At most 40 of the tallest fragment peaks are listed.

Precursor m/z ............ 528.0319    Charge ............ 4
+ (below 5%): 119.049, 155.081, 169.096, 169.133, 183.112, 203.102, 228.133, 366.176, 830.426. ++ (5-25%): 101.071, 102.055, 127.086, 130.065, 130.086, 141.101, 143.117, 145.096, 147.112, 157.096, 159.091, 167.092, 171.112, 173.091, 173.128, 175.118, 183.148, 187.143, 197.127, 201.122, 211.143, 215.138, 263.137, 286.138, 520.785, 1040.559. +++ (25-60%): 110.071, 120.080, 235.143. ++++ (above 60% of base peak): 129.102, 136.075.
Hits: {"YVATLGVEVHPLVFH(+57.02)TNR": "doubtful"}
Peak assignments:
102.055 → Imm-E
110.071 → Imm-H
120.080 → Imm-F
129.102 → int GV-CO
136.075 → Imm-Y
143.117 → int VA-CO
145.096 → int AT-CO
155.081 → int AT-H2O
157.096 → int GV
171.112 → int VA
173.091 → int AT
175.118 → y1
183.148 → int PL-CO
187.143 → int TL-CO
197.127 → int TL-H2O
211.143 → int PL
215.138 → int TL
235.143 → a2
263.137 → b2
286.138 → int GVE
366.176 → y5(2+)
520.785 → y8(2+)
830.426 → y6
1040.559 → y8

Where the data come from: Biological source: Homo sapiens. Conditions of this sample: strain: HEK-293T; material: cell lysate; treatment: anti-Flag pull-down of Flag-S100A6; genotype: overexpression of Flag-S100A6; extract: anti-Flag immunoprecipitate, SDS-PAGE gel band. Enzyme used for proteolysis: trypsin. Mass spectrometer: Q Exactive. Fragmentation method: HCD.